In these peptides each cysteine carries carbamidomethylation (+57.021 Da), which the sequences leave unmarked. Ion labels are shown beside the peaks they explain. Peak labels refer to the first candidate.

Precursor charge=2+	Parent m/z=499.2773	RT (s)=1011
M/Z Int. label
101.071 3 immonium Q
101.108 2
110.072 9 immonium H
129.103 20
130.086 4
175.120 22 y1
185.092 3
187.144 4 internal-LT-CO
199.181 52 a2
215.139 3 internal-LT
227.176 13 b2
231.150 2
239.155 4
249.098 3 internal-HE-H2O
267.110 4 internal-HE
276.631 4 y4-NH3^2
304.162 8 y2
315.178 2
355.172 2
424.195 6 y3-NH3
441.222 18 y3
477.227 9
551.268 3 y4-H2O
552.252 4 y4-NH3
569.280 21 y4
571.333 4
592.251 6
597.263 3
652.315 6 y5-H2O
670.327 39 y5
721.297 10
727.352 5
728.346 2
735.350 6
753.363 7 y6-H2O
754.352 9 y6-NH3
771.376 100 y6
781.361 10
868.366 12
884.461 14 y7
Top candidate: LLTTQHER, confident
Mods: none; Chemical formula: C42H72N14O14; Calculated monoisotopic mass: 996.5352 Da; Cleavages seen: 7 of 7; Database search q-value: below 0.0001; Protein match: Oxaloacetate decarboxylase beta chain 1 (oadB, A0A0B7GYH1)
Looks chimeric with: KFEDACAR/2 at m/z 498.73, with 477.227 (y4), 592.251 (y5), 721.297 (y6), 868.366 (y7)

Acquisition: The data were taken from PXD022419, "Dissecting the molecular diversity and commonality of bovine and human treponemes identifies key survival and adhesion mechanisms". Conditions of this sample: material: cell pellet. Cleaved with trypsin. Acquisition was done on Q Exactive.